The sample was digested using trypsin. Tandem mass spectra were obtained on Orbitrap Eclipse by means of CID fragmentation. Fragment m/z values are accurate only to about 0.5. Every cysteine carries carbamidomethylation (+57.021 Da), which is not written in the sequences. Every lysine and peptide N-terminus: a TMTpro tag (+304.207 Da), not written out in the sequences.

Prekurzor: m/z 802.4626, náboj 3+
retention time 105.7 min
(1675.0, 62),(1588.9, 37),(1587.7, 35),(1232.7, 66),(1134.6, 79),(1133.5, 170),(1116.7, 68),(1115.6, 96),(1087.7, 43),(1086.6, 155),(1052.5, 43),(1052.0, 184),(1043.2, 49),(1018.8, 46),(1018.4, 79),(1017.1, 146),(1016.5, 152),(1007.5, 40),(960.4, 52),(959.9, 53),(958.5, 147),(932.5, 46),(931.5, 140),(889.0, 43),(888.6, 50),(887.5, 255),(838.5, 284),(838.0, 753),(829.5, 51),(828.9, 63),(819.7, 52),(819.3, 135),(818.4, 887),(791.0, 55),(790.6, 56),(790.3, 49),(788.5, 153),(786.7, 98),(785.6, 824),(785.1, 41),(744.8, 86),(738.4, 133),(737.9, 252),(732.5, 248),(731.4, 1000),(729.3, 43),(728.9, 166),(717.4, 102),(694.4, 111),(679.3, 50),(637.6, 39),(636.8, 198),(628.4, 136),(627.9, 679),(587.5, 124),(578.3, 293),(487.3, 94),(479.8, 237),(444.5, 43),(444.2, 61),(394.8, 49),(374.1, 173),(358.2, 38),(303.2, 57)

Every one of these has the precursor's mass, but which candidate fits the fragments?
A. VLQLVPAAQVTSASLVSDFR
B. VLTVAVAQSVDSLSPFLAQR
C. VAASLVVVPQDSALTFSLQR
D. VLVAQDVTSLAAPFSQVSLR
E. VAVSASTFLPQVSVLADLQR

VLTVAVAQSVDSLSPFLAQR (B). b and y ions matched: 0 for A, 16 for B, 2 for C, 1 for D and 5 for E.

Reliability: 99%
Ion assignments:
- y2 +QR, 303.2
- y3 +A, 374.1
- y4 +L, 487.3
- y6 +PF, 731.4
- y7 +S, 818.4
- y8 +L, 931.5
- y9 +S, 1018.4
- y10 +D, 1133.5
- y11 +V, 1232.7
- b4, 717.4
- b5 +A, 788.5
- b6 +V, 887.5
- b7 +A, 958.5
- b7^2, 479.8
- b8 +Q, 1086.6
- b9^2 +S, 587.5
- b10^2 +V, 636.8
- b11^2 +D, 694.4
- b12^2 +S, 737.9
- b14 +LS, 1675.0
- b14^2, 838.0
- b17^2 +PFL, 1016.5
- b18^2 +A, 1052.0
- b10-H2O^2, 627.9
- b12-H2O^2, 728.9
- b13-H2O^2, 785.6
- b14-H2O^2, 828.9
- b17-H2O^2, 1007.5
- b18-H2O^2, 1043.2
- y6 isotope, 732.5
- y7 isotope, 819.3
- b6 isotope, 888.6
- y8 isotope, 932.5
- b8 isotope, 1087.7
- y10 isotope, 1134.6